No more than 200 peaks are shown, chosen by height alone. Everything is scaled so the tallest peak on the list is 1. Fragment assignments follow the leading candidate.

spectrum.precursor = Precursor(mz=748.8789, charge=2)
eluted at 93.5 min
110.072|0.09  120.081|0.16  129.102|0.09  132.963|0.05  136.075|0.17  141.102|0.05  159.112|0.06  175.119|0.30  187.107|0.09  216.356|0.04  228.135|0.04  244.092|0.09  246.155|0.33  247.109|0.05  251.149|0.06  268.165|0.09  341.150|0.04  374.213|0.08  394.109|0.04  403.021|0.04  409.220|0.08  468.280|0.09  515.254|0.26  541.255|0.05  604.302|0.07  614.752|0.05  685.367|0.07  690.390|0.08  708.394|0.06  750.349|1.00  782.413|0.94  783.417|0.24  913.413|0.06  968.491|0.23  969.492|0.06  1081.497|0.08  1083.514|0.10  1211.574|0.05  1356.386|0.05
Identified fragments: y1 +R = 175.12; y2 +A = 246.16; y5 +GPD = 515.25; y7 +AV = 685.37; y8 +P = 782.41; y9 +W = 968.49; y10 +D = 1083.51; y11 +Q = 1211.57; b2 +VS = 187.11; b3-H2O = 268.17; a2 = 159.11; int. VQ = 228.14; int. QD = 244.09; y8 iso1 = 783.42; y9 iso1 = 969.49
ID: VSVQDWPAVGPDAR
ID confidence: almost certain
Mods: none
Elemental formula: C66H101N19O21
Precursor error: +0.9 ppm
Matched intensity: 53%
Bonds covered: 9 of 13
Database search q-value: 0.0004
Protein: BMP-2-inducible protein kinase (Bmp2k, Q91Z96)
Taxon: Mus musculus
Neutral mass: 1495.743 Da
Order not fixed by the main ion series: V1-S2, A8-V9, G10-D12

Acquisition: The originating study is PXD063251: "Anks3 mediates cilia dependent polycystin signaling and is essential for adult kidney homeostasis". Taxonomy: Mus musculus. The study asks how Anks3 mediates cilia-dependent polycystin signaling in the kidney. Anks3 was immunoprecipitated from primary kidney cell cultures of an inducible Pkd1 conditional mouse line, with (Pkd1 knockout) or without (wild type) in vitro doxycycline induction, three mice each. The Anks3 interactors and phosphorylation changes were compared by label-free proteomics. Sample details: strain: Pkd1 flox/flox; Pax8rtTA; TetOCre; material: primary kidney cell culture; extract: anti-Anks3 immunoprecipitate, 75 kDa gel band. Protease: trypsin. MS used: Q Exactive Plus.